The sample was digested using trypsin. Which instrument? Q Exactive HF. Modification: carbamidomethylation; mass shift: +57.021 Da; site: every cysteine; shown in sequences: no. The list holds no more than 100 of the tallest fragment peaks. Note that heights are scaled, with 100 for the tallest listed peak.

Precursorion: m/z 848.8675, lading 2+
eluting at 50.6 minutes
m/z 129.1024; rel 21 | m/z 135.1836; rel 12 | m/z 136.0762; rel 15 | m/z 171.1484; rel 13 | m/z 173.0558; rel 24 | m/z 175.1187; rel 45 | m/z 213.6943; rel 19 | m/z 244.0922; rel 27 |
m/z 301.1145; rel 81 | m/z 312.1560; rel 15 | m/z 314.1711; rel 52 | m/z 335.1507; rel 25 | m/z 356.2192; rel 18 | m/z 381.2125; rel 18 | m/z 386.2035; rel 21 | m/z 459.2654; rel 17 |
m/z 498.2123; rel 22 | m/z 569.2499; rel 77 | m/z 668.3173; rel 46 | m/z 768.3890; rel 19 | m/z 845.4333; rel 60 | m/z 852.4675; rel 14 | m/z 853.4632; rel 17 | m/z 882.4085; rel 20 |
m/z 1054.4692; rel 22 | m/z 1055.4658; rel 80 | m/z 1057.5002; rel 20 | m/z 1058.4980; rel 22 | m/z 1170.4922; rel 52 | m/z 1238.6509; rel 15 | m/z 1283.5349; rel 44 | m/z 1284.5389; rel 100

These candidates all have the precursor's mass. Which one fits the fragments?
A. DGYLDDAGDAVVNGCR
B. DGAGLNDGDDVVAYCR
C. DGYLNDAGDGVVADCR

Chosen: B (DGAGLNDGDDVVAYCR). Tally of matched b and y ions: 3 for A, 11 for B and 3 for C.

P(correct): 0.99
Labelled peaks: 136.0762 imm. Y, 173.0558 b(2), 175.1187 y(1), 244.0922 b(3), 301.1145 b(4), 314.1711 int. DVV, 335.1507 y(2), 498.2123 y(3), 569.2499 y(4), 668.3173 y(5), 882.4085 y(7), 1054.4692 y(9), 1283.5349 y(11)